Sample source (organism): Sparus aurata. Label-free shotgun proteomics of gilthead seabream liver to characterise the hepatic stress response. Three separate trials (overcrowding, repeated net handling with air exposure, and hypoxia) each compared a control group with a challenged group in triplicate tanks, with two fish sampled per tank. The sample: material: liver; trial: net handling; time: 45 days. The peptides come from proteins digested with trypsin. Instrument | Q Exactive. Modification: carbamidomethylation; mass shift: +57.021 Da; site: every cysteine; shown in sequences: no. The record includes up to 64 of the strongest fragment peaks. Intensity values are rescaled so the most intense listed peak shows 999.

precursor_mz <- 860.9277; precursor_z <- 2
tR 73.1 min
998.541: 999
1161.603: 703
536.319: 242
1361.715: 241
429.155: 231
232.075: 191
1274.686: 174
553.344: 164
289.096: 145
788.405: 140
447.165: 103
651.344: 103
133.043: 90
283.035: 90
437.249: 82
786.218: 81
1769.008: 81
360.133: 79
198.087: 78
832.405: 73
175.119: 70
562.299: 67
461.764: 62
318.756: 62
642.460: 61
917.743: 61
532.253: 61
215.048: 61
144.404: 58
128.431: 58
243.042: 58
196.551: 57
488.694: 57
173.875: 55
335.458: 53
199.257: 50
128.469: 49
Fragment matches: 133.043 Imm-C(cam), 175.119 y1, 232.075 b2, 289.096 internal-CQ, 360.133 b3, 429.155 b4-H2O, 437.249 y3, 447.165 b4, 536.319 y4, 562.299 internal-PLHDV, 651.344 y5, 788.405 y6, 998.541 y8, 1161.603 y9, 1274.686 y10, 1361.715 y11
Peptide: ACQSIYPLHDVYVR
Assignment confidence: 0.99
Runners-up: none close
PTMs: only the fixed ones
Calculated monoisotopic mass: 1719.8403 Da
Matched intensity: 72%
Bond coverage: 10 of 13
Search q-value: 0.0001
Residues whose order the peaks leave open: A1-C2, P7-L8, Y12-V13